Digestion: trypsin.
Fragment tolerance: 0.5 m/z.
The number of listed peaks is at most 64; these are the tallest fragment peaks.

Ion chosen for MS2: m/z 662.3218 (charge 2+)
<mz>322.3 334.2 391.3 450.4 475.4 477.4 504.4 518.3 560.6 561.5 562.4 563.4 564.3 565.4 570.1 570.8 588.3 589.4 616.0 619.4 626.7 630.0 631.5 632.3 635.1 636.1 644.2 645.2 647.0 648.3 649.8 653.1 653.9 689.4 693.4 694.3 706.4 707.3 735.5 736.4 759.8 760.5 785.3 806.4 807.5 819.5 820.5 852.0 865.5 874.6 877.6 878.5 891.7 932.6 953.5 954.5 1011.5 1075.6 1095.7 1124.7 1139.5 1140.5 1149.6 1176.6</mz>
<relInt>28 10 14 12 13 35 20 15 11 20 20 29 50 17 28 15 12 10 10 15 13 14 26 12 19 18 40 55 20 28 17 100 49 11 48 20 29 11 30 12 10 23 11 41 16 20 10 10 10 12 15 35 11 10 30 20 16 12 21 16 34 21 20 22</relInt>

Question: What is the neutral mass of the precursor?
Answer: Mass (neutral) 1322.629 Da, computed as (m/z − 1.00728) × 2.

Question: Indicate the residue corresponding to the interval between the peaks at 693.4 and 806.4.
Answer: They sit 113.0 apart, and that matches leucine or isoleucine (L/I) (residue mass 113.1).

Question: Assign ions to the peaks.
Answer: 322.3 is y2, 450.4 is y3, 564.3 is y4, 693.4 is y5, 806.4 is y6, 953.5 is y7, 477.4 is y7²⁺, 1139.5 is y9, 518.3 is b5, 631.5 is b6, 760.5 is b7, 874.6 is b8, 1149.6 is b10, 653.1 is precursor-H2O²⁺, 565.4 is y4 M+1, 632.3 is b6 M+1, 694.3 is y5 M+1, 807.5 is y6 M+1, 954.5 is y7 M+1, 1140.5 is y9 M+1

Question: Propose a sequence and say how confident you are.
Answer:
- AIGEM(ox)IENQFR 99%

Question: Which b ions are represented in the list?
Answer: b5, b6, b7, b8 and b10.

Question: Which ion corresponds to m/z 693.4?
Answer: It is y5 at m/z 693.4: the last 5 residues (ENQFR), charge 1+.